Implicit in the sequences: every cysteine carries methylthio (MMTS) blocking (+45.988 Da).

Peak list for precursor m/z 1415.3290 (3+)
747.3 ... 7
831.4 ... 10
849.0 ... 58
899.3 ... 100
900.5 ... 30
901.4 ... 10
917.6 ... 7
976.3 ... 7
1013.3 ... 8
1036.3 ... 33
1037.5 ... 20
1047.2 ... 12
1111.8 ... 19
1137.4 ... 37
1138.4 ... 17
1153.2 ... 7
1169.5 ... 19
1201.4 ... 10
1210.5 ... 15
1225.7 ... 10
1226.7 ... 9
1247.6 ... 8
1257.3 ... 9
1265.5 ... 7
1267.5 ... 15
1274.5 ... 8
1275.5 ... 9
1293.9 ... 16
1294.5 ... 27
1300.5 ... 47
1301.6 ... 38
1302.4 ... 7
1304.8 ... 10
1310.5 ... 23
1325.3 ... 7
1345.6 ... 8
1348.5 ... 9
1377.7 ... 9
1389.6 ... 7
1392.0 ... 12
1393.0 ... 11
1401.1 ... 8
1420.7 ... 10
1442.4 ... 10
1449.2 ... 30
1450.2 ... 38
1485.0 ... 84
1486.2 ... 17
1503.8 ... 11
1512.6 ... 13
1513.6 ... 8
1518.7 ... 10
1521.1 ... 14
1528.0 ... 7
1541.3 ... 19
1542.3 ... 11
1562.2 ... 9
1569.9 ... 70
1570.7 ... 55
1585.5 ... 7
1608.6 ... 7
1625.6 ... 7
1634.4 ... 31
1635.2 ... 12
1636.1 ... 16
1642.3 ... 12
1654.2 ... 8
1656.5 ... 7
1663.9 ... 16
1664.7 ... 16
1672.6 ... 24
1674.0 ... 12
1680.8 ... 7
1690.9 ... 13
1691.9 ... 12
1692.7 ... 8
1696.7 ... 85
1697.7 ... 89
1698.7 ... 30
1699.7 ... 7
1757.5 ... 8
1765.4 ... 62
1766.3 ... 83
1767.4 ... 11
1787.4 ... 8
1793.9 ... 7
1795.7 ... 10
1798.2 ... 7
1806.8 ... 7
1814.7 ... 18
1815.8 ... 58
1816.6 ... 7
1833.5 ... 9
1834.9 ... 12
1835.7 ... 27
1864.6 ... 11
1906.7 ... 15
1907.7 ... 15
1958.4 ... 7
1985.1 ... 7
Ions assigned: 899.3 [y(8)], 1036.3 [y(9) +H], 1137.4 [y(10) +T], 1300.5 [y(11) +Y], 1512.6 [y(13) +VI], 1696.7 [y(15) +PS], 849.0 [y(15)(2+)], 1225.7 [y(21)(2+)], 1294.5 [y(22)(2+) +H], 1392.0 [y(24)(2+) +PV], 1420.7 [y(25)(2+) +G], 1449.2 [y(26)(2+) +G], 1485.0 [y(27)(2+) +A], 1541.3 [y(28)(2+) +I], 1569.9 [y(29)(2+) +G], 1634.4 [y(30)(2+) +E], 1690.9 [y(31)(2+) +L], 1765.4 [y(32)(2+) +C], 1814.7 [y(33)(2+) +V], 1348.5 [y(37)(3+)], 976.3 [b(9)], 1275.5 [b(12) +EGI], 1656.5 [b(17)], 1793.9 [b(18) +H], 1906.7 [b(19) +I], 1672.6 [b(31)(2+)], 1835.7 [b(34)(2+) +PEV], 900.5 [y(8)+i], 1138.4 [y(10)+i], 1301.6 [y(11)+i], 1513.6 [y(13)+i], 1697.7 [y(15)+i], 1907.7 [b(19)+i]
Candidate: AEDEGIVCLEGIAGGPVHIDYNCVPSVIYTHPEVGWVGR as its M+1 isotope
Match confidence: 0.90
Molecular formula: C187H284N48O57S4
Intensity explained: 54%
Source protein: Dihydrolipoyl dehydrogenase (BEMITA_LOCUS11262, A0A7S5HGS6)
Stretches of unproven order: A1-E2, D3-I6, P16-V17, D20-V24, P25-S26, V27-I28, P32-V34, G35-R39

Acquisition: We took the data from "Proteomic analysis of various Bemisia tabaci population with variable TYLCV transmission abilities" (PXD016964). The sample was sourced from Bemisia tabaci. Sample details: material: whole adult insects; medium: cotton seedlings. Cleavage enzyme: trypsin. Analysis was carried out on LTQ Orbitrap Velos. Fragment masses are of low resolution, good to about 0.5 m/z.